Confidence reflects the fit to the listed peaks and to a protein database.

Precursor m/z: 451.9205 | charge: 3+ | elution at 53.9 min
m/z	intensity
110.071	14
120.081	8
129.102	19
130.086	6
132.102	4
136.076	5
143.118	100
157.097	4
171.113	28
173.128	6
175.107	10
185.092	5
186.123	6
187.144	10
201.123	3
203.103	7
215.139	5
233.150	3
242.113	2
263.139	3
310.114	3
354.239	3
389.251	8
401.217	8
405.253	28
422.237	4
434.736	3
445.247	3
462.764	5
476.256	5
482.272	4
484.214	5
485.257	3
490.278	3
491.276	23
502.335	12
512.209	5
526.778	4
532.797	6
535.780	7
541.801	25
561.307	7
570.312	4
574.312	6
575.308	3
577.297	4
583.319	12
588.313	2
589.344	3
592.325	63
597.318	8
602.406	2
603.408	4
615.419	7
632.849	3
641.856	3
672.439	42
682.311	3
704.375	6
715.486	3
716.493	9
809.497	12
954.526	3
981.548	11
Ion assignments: 132.102 y1+, 233.150 y2+, 389.251 y3+, 502.335 y4+, 615.419 y5+, 672.439 y6+, 809.497 y7+, 405.253 y7++, 462.764 y8++, 981.548 y9+, 491.276 y9++, 541.801 y10++, 592.325 y11++, 641.856 y12++, 171.113 b2+, 682.311 b7+, 561.307 b11++, 215.139 y2-H2O+, 186.123 y3-H2O++, 482.272 y9-H2O++, 532.797 y10-H2O++, 583.319 y11-H2O++, 632.849 y12-H2O++, 143.118 a2+, 173.128 VT-CO internal, 175.107 TT-CO internal, 185.092 TT-H2O internal, 201.123 VT internal, 203.103 TT internal, 310.114 GDH internal, 110.071 imm. H
Leading candidate: AVTTGDHGIIRTL
Confidence: high, 99%
Mods: none; Elemental formula: C58H100N18O19; Mass error: -1.1 ppm; Bond coverage: 12 of 12; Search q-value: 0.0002; Species: Homo sapiens; Measured neutral mass: 1352.740 Da; Stretches of unproven order: none

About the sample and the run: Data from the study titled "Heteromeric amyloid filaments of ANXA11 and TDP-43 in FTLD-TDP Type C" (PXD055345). Sample organism: Homo sapiens. Sample details: material: prefrontal cortex, sarkosyl-insoluble filament extract; clinical group: FTLD-TDP type C; extract: sarkosyl-insoluble, chymotrypsin digest; fraction: 3. Digestion enzyme: chymotrypsin. Fragment spectra were generated by HCD and measured on Q Exactive Plus.